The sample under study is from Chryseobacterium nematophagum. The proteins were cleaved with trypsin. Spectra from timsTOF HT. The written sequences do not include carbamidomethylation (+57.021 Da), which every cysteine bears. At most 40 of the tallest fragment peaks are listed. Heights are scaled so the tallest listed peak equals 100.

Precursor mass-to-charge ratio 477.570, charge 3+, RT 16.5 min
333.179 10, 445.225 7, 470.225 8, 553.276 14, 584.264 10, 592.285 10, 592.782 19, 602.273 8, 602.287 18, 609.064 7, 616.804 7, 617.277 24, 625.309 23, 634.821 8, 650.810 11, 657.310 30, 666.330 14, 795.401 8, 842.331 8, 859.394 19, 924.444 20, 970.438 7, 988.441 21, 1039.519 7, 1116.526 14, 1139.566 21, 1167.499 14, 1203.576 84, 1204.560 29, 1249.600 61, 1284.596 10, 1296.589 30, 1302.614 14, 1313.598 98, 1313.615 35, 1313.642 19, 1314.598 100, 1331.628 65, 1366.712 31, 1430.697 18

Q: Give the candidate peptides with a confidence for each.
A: VQSKEELM(ox)HADK (0.99)

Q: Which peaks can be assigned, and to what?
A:
333.179  y(3)
553.276  y(5)-CH4SO
602.287  y(10) 2+
617.277  y(5)
657.310  y(11)-H2O 2+
795.401  y(7)-CH4SO
859.394  y(7)
924.444  y(8)-CH4SO
970.438  y(8)-H2O
988.441  y(8)
1116.526  y(9)
1139.566  y(10)-CH4SO
1203.576  y(10)
1284.596  b(11)
1313.615  y(11)-H2O
1314.598  y(11)-NH3
1331.628  y(11)
1430.697  parent

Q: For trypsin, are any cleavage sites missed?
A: No cut occurred after K4, so the count is 1.

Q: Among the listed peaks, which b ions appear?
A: b11.

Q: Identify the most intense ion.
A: The ion at m/z 1314.598 is y(11)-NH3, corresponding to the last 11 residues (QSKEELMHADK), charge 1+ after loss of ammonia.

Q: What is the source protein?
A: Ferritin (D1631_01025, A0A3M7LD18), residues 45 to 56.